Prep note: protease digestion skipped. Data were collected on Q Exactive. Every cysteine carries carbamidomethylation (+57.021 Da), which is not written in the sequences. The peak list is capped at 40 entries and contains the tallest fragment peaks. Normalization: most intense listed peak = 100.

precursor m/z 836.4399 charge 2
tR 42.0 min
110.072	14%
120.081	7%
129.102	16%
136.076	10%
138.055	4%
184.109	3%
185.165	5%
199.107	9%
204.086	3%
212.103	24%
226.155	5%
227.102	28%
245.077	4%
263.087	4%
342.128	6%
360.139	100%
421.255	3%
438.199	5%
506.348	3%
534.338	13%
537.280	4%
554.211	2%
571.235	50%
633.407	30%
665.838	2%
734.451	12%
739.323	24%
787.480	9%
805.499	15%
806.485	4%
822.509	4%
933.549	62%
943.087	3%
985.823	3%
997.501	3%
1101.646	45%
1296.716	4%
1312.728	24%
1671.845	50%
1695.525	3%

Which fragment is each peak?
263.087 [y2 +ED], 360.139 [y3 +P], 571.235 [y5 +PN], 739.323 [y7 +PA], 534.338 [b5], 633.407 [b6 +V], 734.451 [b7 +T], 933.549 [b9 +AQ], 1101.646 [b11 +PA], 1312.728 [b13 +PN], 245.077 [y2-H2O], 342.128 [y3-H2O], 554.211 [y5-NH3], 787.480 [b8-H2O], 185.165 [a2], 184.109 [PN-CO internal], 199.107 [PE-CO internal], 212.103 [PN internal], 227.102 [PE internal], 421.255 [LAHV internal], 438.199 [PNPE internal], 110.072 [H immonium]

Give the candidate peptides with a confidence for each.
1. VILAHVTAQPAPNPED, 99%

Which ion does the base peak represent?
m/z 360.139 is labelled y3, which refers to the last 3 residues (PED), charge 1+.

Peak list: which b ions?
b5, b6, b7, b9, b11 and b13.

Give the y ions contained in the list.
y2, y3, y5 and y7.

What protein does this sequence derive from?
Alpha-2-macroglobulin (A2M, Q7SIH1, Bos taurus), residues 1249 to 1264.